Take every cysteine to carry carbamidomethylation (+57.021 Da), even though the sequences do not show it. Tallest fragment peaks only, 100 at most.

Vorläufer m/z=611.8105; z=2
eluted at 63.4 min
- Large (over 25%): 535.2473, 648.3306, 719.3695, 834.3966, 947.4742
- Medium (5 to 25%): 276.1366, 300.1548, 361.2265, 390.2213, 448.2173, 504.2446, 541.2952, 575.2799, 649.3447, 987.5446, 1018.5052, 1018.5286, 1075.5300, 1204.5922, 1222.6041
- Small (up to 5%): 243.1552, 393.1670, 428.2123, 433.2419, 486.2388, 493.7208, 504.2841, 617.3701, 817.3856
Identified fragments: 448.22 y4, 535.25 y5 +S, 648.33 y6 +L, 719.37 y7 +A, 834.40 y8 +D, 947.47 y9 +L, 1018.51 y10 +A, 1075.53 y11 +G, 276.14 b3 +FGA, 504.24 b5 +LD, 575.28 b6 +A, 486.24 b5-H2O, 1222.60 parent, 300.15 int ALD
Proposed peptide: FGALDALSDSAR (99%)
PTMs: none; Precursor mass error: +6.1 ppm; Explained intensity: 80%; Bonds covered: 8 of 11; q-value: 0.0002; Measured neutral mass: 1221.606 Da; Order not fixed by the main ion series: D9-R12

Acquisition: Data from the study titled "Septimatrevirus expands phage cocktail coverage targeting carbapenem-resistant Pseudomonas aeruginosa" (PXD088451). Proteolysis was carried out with trypsin. The data come from timsTOF HT.